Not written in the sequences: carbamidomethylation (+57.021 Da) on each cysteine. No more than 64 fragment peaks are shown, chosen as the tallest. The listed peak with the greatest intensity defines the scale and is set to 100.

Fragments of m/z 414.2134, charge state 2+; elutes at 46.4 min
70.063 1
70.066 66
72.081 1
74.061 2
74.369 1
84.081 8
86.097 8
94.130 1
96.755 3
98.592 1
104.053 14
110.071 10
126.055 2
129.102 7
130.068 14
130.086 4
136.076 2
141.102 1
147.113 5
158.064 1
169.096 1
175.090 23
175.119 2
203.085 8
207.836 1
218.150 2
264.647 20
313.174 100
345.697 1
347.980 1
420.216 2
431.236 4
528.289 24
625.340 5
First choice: MAPPNAAR
How sure: almost certain
Error: +0.4 ppm
Matched intensity: 78%
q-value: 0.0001
Protein match: Cytosol aminopeptidase domain-containing protein (TRIADDRAFT_28416, B3S3I1)
Protein positions: 119-126
Observed mass: 826.412 Da
Order not fixed by the main ion series: M1-A2, N5-A7
Ion assignments: 175.119 [y1], 431.236 [y4], 528.289 [y5], 264.647 [y5 2+], 625.340 [y6], 313.174 [y6 2+], 203.085 [b2], 175.090 [a2], 141.102 [int(AP-CO)], 169.096 [int(AP)], 70.066 [imm(P)], 104.053 [imm(M)]

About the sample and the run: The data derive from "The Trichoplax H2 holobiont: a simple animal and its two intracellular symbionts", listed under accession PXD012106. Sample species: Trichoplax sp. H2. Sample conditions: material: whole animals. The proteins were cleaved with trypsin. Fragment spectra were generated by HCD and measured on Q Exactive.